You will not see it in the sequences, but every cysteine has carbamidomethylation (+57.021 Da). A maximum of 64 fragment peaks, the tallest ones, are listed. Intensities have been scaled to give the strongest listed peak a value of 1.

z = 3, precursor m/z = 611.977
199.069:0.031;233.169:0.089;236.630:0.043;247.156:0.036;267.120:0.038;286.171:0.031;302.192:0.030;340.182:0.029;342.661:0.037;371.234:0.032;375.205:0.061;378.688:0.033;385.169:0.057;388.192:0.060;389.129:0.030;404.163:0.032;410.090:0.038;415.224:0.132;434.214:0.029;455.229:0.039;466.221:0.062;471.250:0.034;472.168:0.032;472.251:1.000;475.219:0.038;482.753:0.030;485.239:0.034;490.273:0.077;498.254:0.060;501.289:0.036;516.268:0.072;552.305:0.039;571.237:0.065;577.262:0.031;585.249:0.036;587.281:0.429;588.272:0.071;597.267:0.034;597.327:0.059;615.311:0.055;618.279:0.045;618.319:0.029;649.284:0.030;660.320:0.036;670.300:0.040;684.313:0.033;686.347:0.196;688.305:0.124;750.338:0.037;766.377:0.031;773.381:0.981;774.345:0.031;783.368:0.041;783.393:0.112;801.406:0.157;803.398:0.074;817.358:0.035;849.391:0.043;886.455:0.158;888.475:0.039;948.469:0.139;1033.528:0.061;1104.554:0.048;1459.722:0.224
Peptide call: ISDTVVDAFLSVDPEAR
Match probability: 0.98
Formula: C80H128N20O29; Intensity explained: 65%; Bond coverage: 9 of 16; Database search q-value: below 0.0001; Protein match: Methionine adenosyltransferase (metK, A0A0H3C5U2); Species: Caulobacter vibrioides; Observed mass: 1832.909 Da; Residues whose order the peaks leave open: I1-V5, V6-D7, E15-R17
Peak annotations: {"y4": 472.25, "y7": 773.38, "y5": 587.28, "b14": 1459.72, "y6": 686.35, "y8": 886.46, "b8": 801.41, "b9": 948.47, "b8-H2O": 783.39, "b5": 516.27, "y3": 375.21, "y9": 1033.53, "b5-H2O": 498.25, "b6-H2O": 597.33, "y10": 1104.55, "y4++": 236.63, "y4-NH3": 455.23}

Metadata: Species sampled: Caulobacter vibrioides NA1000. Sample details: strain: NA1000; material: whole cells. Proteins were subjected to digestion with trypsin. The mass spectrometer used for acquisition was timsTOF Pro.